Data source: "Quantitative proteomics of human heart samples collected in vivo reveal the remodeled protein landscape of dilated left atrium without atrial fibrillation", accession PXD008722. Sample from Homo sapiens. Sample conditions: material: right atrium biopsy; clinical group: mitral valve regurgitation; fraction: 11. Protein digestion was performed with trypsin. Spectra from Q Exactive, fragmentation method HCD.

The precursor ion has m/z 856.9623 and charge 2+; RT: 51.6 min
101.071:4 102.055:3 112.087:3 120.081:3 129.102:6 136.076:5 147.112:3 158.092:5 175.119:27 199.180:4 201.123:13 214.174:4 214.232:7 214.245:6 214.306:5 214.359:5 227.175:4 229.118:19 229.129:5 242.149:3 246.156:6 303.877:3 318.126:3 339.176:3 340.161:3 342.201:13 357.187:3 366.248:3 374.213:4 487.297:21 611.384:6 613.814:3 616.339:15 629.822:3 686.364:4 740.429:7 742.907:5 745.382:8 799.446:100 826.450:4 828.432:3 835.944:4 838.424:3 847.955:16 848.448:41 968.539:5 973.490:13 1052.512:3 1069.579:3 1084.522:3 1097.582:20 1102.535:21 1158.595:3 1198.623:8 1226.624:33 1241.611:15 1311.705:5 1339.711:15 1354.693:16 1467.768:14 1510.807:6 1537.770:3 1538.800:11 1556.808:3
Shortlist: {"DIILREDLEELQAR": "secure"}
Modified residues: none; Calculated mass: 1711.9105 Da; Precursor error: -0.2 ppm; Explained intensity: 86%; Protein match: NADH-cytochrome b5 reductase 1 (CYB5R1, Q9UHQ9); Protein positions: 219-232; Species: Homo sapiens
Labelled peaks: Imm-Q = 101.071 | Imm-E = 102.055 | Imm-R-NH3 = 112.087 | y1-NH3 = 158.092 | y1 = 175.119 | int(II-CO) = 199.180 | a2 = 201.123 | int(II) = 227.175 | b2 = 229.118 | y2-NH3 = 229.129 | int(LQ) = 242.149 | y2 = 246.156 | b3 = 342.201 | y3-NH3 = 357.187 | y3 = 374.213 | y4 = 487.297 | b5 = 611.384 | b10^2+ = 613.814 | y5 = 616.339 | y10^2+ = 629.822 | y11^2+ = 686.364 | b6 = 740.429 | y12^2+ = 742.907 | y6 = 745.382 | y13^2+ = 799.446 | b7-NH3 = 838.424 | precursor-H2O^2+ = 847.955 | precursor-NH3^2+ = 848.448 | b8 = 968.539 | y8 = 973.490 | a9 = 1069.579 | y9-H2O = 1084.522 | b9 = 1097.582 | y9 = 1102.535 | a10 = 1198.623 | b10 = 1226.624 | y10-NH3 = 1241.611 | a11 = 1311.705 | b11 = 1339.711 | y11-NH3 = 1354.693 | b12 = 1467.768 | a13 = 1510.807 | b13 = 1538.800